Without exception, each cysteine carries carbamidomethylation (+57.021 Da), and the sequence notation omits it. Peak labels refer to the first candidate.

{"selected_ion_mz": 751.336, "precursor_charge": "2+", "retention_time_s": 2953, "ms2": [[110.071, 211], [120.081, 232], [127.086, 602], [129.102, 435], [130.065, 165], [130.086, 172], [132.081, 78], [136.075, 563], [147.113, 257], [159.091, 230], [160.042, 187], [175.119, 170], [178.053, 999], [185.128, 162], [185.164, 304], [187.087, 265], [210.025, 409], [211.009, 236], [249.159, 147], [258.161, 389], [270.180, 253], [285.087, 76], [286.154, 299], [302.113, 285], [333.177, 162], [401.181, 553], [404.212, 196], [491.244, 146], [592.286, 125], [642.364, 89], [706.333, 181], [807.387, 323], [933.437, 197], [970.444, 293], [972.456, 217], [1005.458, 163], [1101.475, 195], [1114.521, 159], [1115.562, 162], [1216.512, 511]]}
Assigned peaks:
- y1-H2O, 129.102
- y1-NH3, 130.086
- immonium Y, 136.075
- y1, 147.113
- immonium W, 159.091
- a2, 258.161
- b2, 286.154
- WD internal, 302.113
- y3, 333.177
- b3, 401.181
- y4, 404.212
- y5, 491.244
- y6, 592.286
- y7, 706.333
- y8, 807.387
- y9, 970.444
- y10, 1101.475
- y11, 1216.512
Candidate peptides: {"VWDMYTNTSAADK": "confident"}
Chemical formula: C65H96N16O23S
Bond coverage: 10 of 12
Observed mass: 1500.657 Da
Order not fixed by the main ion series: V1-W2, A11-D12

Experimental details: Experimental condition: organism: human gut metagenome; material: feces; clinical group: healthy; extract: protein fraction from sequential DNA/RNA/protein extraction, in-gel tryptic digest. Cleaved with trypsin. Spectra from Q Exactive HF.